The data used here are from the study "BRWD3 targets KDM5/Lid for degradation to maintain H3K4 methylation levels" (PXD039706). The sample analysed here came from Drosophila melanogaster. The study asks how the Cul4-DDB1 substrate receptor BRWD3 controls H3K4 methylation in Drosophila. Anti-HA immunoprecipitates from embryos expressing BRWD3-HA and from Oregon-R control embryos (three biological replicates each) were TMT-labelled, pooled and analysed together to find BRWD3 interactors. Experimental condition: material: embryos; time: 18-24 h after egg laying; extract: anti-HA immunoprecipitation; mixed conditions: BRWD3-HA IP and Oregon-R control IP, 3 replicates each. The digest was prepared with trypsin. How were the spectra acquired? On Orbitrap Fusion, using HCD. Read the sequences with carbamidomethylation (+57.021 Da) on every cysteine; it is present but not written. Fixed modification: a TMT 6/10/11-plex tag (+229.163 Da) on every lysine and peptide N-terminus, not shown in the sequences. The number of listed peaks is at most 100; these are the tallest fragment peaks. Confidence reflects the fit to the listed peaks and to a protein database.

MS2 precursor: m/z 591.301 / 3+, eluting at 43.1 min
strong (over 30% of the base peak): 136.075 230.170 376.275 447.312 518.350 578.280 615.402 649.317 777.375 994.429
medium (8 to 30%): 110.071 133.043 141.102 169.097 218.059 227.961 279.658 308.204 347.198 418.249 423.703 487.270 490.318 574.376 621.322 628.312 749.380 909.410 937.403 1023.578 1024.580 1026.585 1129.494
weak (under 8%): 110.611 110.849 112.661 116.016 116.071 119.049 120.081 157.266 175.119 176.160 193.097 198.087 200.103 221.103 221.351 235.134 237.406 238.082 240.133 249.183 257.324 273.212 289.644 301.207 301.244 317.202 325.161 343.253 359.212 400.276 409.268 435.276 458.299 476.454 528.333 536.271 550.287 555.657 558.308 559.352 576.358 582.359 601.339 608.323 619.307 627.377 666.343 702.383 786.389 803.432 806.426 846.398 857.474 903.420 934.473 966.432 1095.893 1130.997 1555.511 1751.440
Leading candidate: STCAQCGYPAAK
P(correct): 99%
Formula: C69[13C]8H124N18[15N]2O23S2
Share of listed intensity explained: 63%
Cleavages seen: 11 of 11
Protein: Large ribosomal subunit protein eL37A (RpL37-1, Q9VXX8)
Position in protein: 32-43
Order not fixed by the main ion series: none
What each peak is: 133.043 is imm(C(cam)), 136.075 is imm(Y), 141.102 is int PA-CO, 169.097 is int PA, 200.103 is int AQ, 218.059 is int CG, 230.170 is whole tag, 240.133 is int PAA, 308.204 is y4^2, 317.202 is b1, 376.275 is y1, 418.249 is b2, 447.312 is y2, 518.350 is y3, 550.287 is a3, 578.280 is b3, 615.402 is y4, 621.322 is a4, 649.317 is b4, 749.380 is a5, 777.375 is b5, 909.410 is a6, 937.403 is b6, 966.432 is a7, 994.429 is b7